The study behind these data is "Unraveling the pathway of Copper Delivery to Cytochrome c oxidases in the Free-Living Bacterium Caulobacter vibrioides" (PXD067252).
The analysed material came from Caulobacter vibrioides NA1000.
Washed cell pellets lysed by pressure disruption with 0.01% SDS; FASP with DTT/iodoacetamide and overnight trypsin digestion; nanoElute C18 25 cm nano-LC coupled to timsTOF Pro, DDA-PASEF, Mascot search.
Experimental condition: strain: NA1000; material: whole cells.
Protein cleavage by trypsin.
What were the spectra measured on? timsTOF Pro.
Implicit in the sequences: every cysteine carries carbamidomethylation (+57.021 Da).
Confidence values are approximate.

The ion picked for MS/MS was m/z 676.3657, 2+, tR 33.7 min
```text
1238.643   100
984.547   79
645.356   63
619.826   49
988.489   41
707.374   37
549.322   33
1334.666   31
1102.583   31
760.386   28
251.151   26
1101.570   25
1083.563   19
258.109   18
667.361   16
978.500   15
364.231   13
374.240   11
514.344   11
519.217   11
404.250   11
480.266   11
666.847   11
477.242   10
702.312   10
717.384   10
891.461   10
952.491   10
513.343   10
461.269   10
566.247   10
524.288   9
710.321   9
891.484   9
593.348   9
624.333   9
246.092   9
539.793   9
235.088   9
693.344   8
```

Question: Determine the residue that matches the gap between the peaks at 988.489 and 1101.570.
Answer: The gap equals 113.081 and corresponds to leucine or isoleucine (L/I), which has a residue mass of 113.084.

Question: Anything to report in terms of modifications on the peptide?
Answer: Negative.

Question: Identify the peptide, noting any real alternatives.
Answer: IHIDIDPSSINK (99%)

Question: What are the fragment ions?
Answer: 374.240 (y3), 461.269 (y4), 645.356 (y6), 760.386 (y7), 988.489 (y9), 1101.570 (y10), 1238.643 (y11), 619.826 (y11^2+), 251.151 (b2), 364.231 (b3), 707.374 (b6), 891.461 (b8), 978.500 (b9), 1083.563 (y10-18), 667.361 (precursor-18^2+)

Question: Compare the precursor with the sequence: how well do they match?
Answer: A theoretical m/z of 676.3644 puts the error at +1.9 ppm.